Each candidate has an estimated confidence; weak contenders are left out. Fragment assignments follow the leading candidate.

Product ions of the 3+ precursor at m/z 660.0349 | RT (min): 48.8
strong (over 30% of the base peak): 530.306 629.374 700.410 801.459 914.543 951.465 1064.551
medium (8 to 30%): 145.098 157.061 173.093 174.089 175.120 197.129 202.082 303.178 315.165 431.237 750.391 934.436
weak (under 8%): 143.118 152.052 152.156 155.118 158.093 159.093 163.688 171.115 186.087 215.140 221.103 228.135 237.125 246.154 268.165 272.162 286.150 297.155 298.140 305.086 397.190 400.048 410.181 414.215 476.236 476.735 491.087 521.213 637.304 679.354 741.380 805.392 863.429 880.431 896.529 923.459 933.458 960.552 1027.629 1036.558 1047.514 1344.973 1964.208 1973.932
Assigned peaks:
143.12 → int. AV-CO
145.10 → int. TA-CO
158.09 → y1-NH3+
171.12 → int. AV
173.09 → int. TA
174.09 → a2+
175.12 → y1+
186.09 → int. NA
197.13 → int. LT-H2O
202.08 → b2+
215.14 → int. LT
228.14 → int. VQ
246.15 → y2+
272.16 → int. TAV
286.15 → y3-NH3+
297.16 → b3-H2O+
298.14 → b3-NH3+
303.18 → y3+
315.17 → b3+
410.18 → int. HSNA
431.24 → y4+
476.24 → b9++
476.74 → b9++ 13C
530.31 → y5+
629.37 → y6+
679.35 → b6+
700.41 → y7+
801.46 → y8+
880.43 → b8+
896.53 → y9-H2O+
914.54 → y9+
933.46 → b9-H2O+
934.44 → b9-NH3+
951.47 → b9+
1027.63 → y10+
1036.56 → a10+
1047.51 → b10-NH3+
1064.55 → b10+
Top hit: NSLVQHSNAILTAVVQGAR 0.99
PTMs: none
Molecular formula: C84H144N28O27
Calculated monoisotopic mass: 1977.0756 Da
Mass error: +3.7 ppm
Bond coverage: 14 of 18
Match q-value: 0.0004
Source protein: Importin-95 (SMACR_05454, A0A8S8ZI08)
Protein's organism: Sordaria macrospora
Stretches of unproven order: N1-S2, V4-H6, S7-N8

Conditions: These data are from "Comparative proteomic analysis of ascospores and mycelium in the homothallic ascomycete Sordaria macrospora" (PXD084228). Species sampled: Sordaria macrospora. Experimental condition: genotype: wild type; medium: SWG medium. Digestion of the proteins employed trypsin. The instrument in this experiment was Q Exactive HF; ions were fragmented by HCD.